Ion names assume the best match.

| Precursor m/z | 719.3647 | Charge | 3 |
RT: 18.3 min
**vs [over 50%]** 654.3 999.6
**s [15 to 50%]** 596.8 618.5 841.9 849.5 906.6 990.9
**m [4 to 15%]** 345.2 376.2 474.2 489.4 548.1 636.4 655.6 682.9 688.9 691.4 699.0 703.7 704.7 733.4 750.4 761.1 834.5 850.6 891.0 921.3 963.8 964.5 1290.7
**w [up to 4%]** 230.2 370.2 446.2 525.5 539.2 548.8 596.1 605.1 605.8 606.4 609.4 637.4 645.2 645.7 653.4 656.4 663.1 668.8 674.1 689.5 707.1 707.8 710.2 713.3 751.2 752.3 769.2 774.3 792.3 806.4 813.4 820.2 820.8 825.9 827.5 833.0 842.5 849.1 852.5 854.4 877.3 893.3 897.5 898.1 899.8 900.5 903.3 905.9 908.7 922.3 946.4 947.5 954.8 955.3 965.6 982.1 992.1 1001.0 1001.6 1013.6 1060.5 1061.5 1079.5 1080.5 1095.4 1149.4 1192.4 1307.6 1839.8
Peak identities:
376.2 y1 +K[+229.1629]
489.4 y2 +L
636.4 y3 +F
750.4 y4 +N
849.5 y5 +V
964.5 y6 +D
1079.5 y7 +D
618.5 y8(2+) +R
682.9 y9(2+) +E
841.9 y12(2+) +GC[+57.0215]T
906.6 y13(2+) +E
345.2 b1 +[+229.1629]-D
474.2 b2 +E
792.3 b5 +GC[+57.0215]T
921.3 b6 +E
596.8 b8(2+) +RD
1307.6 b9 +D
654.3 b9(2+)
761.1 b11(2+) +VN
834.5 b12(2+) +F
891.0 b13(2+) +L
1061.5 y7-18
609.4 y8-18(2+)
833.0 y12-18(2+)
897.5 y13-18(2+)
446.2 a2
713.3 prec-18(3+)
637.4 y3 M+1
751.2 y4 M+1
850.6 y5 M+1
922.3 b6 M+1
965.6 y6 M+1
1080.5 y7 M+1
ID: [+229.1629]-DEGC[+57.0215]TERDDVNFLK[+229.1629]
Estimated confidence: 0.99
Chemical formula: C85[13C]8H148N22[15N]2O32S
Error: +4.7 ppm
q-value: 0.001
Protein: Fumarate reductase flavoprotein subunit (frdA, P00363)
Position in protein: 537-550
Order not shown by the fragments: G3-T5

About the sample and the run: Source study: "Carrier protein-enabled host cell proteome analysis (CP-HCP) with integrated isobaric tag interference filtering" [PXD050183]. The sample originates from Escherichia coli. The study tests how a high-abundance recombinant protein (BSA) interferes with quantification of E. coli host cell proteins in TMT-multiplexed carrier-proteome experiments. It compares MS2 and MS3 (SPS with real-time search) acquisition methods and introduces an interference detection channel to flag co-isolation and co-fragmentation. The sample: strain: DH5-alpha; material: cell lysate digest; medium: LB broth. The peptides result from digestion with trypsin. How were the spectra acquired? On Orbitrap Fusion, using CID. Fragment m/z values are accurate only to about 0.5.